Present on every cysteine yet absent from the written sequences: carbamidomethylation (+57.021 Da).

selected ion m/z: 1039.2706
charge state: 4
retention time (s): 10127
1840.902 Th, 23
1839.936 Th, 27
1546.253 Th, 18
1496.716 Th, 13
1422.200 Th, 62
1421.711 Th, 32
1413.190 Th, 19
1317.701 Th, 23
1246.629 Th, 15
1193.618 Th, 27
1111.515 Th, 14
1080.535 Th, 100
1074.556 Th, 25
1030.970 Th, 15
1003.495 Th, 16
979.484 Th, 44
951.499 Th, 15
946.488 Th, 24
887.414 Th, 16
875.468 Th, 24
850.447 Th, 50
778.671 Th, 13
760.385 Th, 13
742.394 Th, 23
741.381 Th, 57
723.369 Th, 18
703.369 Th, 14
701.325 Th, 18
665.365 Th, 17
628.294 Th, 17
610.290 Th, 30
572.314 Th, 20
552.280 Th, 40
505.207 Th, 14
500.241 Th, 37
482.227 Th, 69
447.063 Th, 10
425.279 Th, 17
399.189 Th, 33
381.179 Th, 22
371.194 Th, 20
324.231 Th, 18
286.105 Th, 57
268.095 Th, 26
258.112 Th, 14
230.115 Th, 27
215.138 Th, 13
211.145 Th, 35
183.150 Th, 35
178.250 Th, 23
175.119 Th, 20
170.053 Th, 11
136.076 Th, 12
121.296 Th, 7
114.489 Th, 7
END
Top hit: (+26.02)-DGSITQIPILTM(+15.99)PNDDITHPIPDLTGYITEGQIYVDR (prob. 35%)
Precursor neutral mass: 4153.053 Da
Matched peaks: 1080.535 [y9], 482.227 [b5-H2O], 1422.200 [y25++ iso1], 741.381 [b7], 286.105 [b3], 850.447 [y7], 979.484 [y8], 552.280 [y4], 500.241 [b5], 183.150 [internal IP-CO], 211.145 [internal IP], 399.189 [b4], 1421.711 [y25++], 610.290 [b6-H2O], 1839.936 [y16], 1193.618 [y10], 230.115 [internal TQ], 268.095 [b3-H2O], 381.179 [b4-H2O], 572.314 [internal PILTM(+15.99)], 175.119 [y1], 371.194 [a4], 1413.190 [y25-NH3++], 324.231 [internal IPI], 723.369 [b7-H2O], 665.365 [y5], 425.279 [internal PILT], 628.294 [b6], 258.112 [a3], 215.138 [internal IT], 136.076 [immonium Y]

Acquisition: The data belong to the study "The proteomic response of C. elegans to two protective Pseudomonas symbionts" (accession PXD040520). Source organism: Caenorhabditis elegans. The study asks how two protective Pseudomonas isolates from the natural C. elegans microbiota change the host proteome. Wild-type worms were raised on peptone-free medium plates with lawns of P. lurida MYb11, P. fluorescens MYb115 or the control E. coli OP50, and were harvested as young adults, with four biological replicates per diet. Recorded for this sample: material: whole body; genotype: wild type; treatment: Pseudomonas lurida MYb11; time: 12 h post L4 (young adult); medium: peptone-free medium plates. The peptides result from digestion with trypsin. Which instrument and fragmentation? Orbitrap Fusion Lumos and HCD.